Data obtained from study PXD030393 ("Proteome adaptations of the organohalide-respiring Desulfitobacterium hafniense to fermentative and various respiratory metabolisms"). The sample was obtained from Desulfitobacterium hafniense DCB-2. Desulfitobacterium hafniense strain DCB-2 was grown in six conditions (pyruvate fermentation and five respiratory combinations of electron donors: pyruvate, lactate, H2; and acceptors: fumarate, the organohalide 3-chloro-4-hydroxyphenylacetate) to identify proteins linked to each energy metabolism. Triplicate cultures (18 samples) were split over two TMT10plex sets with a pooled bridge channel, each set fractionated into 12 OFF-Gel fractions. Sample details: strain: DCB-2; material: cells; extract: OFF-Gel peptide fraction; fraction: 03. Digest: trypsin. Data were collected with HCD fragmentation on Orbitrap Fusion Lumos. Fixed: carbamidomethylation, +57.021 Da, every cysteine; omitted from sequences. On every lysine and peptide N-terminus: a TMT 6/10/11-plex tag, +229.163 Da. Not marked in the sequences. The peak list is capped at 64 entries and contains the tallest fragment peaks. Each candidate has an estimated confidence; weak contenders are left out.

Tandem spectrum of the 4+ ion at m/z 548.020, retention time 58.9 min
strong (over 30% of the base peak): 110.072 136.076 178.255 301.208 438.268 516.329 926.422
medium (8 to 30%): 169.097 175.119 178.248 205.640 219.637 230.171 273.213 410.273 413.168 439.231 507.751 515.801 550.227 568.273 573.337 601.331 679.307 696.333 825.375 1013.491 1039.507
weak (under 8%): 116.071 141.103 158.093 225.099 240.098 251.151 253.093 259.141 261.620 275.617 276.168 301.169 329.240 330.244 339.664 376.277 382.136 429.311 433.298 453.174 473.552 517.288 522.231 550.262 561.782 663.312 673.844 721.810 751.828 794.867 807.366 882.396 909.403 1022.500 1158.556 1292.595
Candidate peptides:
1) AHYPAEDHLTEQEYTR [0.99]
Molecular formula: C93[13C]4H142N25[15N]O32
Calculated monoisotopic mass: 2188.0388 Da
Matched intensity: 75%
Bonds covered: 12 of 15
Species: Desulfitobacterium hafniense
Peak labels:
136.076  Y immonium
438.268  b(2)
926.422  y(7)
110.072  H immonium
301.208  b(1)
410.273  a(2)
175.119  y(1)
230.171  tag ion
601.331  b(3)
1039.507  y(8)
696.333  y(5)
550.227  internal PAEDH
825.375  y(6)
439.231  y(3)
568.273  y(4)
413.168  internal PAED
1013.491  b(7)
679.307  y(5)-NH3
169.097  internal PA
573.337  a(3)
219.637  b(2)²⁺
273.213  a(1)
225.099  internal DH-CO
253.093  internal DH
909.403  y(7)-NH3
794.867  y(13)²⁺
276.168  y(2)
141.103  internal PA-CO
550.262  y(4)-H2O
259.141  y(2)-NH3
453.174  internal AEDH
301.169  b(3)²⁺
663.312  internal PAEDHL
339.664  y(5)-H2O²⁺
673.844  b(10)-H2O²⁺
251.151  internal HL
158.093  y(1)-NH3
807.366  y(6)-H2O
382.136  internal EDH
1158.556  y(9)-H2O